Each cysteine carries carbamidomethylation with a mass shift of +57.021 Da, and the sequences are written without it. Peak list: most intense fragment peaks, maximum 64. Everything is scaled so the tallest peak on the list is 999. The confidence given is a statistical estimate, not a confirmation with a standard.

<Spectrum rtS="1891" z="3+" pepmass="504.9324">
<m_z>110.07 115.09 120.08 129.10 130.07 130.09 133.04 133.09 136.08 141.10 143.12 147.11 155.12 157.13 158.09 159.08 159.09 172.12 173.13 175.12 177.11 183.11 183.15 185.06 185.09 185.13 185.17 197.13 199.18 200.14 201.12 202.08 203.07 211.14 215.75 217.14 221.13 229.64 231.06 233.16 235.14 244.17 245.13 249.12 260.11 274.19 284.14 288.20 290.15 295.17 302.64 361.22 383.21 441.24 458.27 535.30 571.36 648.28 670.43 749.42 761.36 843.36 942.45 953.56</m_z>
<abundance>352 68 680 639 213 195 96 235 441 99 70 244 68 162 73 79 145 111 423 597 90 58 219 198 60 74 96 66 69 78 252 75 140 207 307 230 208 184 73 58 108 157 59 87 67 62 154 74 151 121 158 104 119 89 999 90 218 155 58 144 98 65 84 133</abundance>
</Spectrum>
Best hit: DDNSKPWVLPSVR - 99%
Mods: none; Theoretical neutral mass: 1511.7732 Da; Share of listed intensity explained: 29%; Bond coverage: 8 of 12; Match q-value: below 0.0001; Taxon: Echinococcus multilocularis; Precursor neutral mass: 1511.775 Da
Matched peaks:
y1: 175.12
y2: 274.19
y3: 361.22
y4: 458.27
y4^2: 229.64
y5: 571.36
y6: 670.43
y8: 953.56
b2: 231.06
b7: 843.36
y1-17: 158.09
y4-17: 441.24
y4-17^2: 221.13
a2: 203.07
internal PWV: 383.21
W immonium: 159.09

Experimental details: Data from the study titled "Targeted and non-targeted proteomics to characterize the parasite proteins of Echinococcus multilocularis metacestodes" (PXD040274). Species: Echinococcus multilocularis. The proteins were cleaved with trypsin. The technique used to fragment the peptides was HCD.